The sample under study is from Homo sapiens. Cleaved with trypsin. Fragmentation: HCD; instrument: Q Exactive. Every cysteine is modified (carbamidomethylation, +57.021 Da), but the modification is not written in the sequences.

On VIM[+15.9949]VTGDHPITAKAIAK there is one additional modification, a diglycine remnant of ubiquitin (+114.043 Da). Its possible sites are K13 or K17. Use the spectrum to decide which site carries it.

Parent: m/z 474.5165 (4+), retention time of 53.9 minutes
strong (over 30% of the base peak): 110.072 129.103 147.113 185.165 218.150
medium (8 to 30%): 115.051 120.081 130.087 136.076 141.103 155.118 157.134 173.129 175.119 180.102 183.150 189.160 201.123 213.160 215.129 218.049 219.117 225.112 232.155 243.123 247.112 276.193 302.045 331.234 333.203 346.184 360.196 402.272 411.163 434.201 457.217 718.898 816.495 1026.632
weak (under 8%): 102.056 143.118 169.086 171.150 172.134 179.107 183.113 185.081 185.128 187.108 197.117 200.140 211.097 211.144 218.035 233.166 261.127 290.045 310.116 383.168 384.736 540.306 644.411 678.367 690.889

The site that agrees with y1 at 147.113, y2 at 218.150 and y4 at 402.272 is K13 and not K17. The answer is K13, corresponding to VIM[+15.9949]VTGDHPITAK[+114.0429]AIAK.

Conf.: 99%
Fragment annotation:
| m/z | ion |
|---|---|
| 185.165 | a2 |
| 129.103 | y1-H2O |
| 110.072 | imm(H) |
| 147.113 | y1 |
| 218.150 | y2 |
| 130.087 | y1-NH3 |
| 213.160 | b2 |
| 402.272 | y4 |
| 201.123 | y2-NH3 |
| 718.898 | y13²⁺ |
| 360.196 | b3 |
| 411.163 | int TGDH |
| 1026.632 | y9 |
| 331.234 | y3 |
| 816.495 | y7 |
| 200.140 | y2-H2O |
| 310.116 | int GDH |
| 644.411 | y5 |